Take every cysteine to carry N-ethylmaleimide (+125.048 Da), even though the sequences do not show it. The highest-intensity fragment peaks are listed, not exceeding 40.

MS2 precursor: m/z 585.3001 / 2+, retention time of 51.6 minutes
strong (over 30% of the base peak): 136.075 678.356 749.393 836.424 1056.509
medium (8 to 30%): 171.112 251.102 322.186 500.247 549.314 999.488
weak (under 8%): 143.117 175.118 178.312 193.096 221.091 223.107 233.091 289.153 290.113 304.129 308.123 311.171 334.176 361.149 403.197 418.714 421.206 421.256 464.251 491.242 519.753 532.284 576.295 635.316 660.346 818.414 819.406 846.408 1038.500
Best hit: LGYSAEQVFR
Estimated probability: 99%
Modifications: none; Molecular formula: C53H80N14O16; Precursor mass error: -1.7 ppm; Matched intensity: 96%; Cleavages seen: 9 of 9; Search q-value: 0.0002; Neutral mass: 1168.586 Da; Order taken from the database: none
Peak identities: 175.118 = y1 +R; 322.186 = y2 +F; 421.256 = y3 +V; 549.314 = y4 +Q; 678.356 = y5 +E; 749.393 = y6 +A; 836.424 = y7 +S; 418.714 = y7^2+; 999.488 = y8 +Y; 500.247 = y8^2+; 1056.509 = y9 +G; 171.112 = b2 +LG; 334.176 = b3 +Y; 421.206 = b4 +S; 532.284 = y4-17; 660.346 = y5-18; 818.414 = y7-18; 491.242 = y8-18^2+; 1038.500 = y9-18; 519.753 = y9-18^2+; 403.197 = b4-18; 143.117 = a2; 576.295 = p-18^2+; 193.096 = internal-GY-28; 221.091 = internal-GY; 223.107 = internal-YS-28; 233.091 = internal-YS-18; 251.102 = internal-YS; 290.113 = internal-GYS-18; 308.123 = internal-GYS; 136.075 = Imm-Y

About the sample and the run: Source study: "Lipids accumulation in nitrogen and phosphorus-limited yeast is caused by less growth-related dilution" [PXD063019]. The study covers Yarrowia lipolytica and Rhodotorula toruloides. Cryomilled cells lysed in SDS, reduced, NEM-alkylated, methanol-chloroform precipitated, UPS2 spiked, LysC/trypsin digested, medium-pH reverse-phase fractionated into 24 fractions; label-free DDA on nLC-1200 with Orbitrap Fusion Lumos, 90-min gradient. Experimental condition: strain: IFO0880; material: cells; method: label-free data-dependent acquisition, Orbitrap Fusion Lumos. Proteolysis was carried out with trypsin. Fragmentation used: HCD.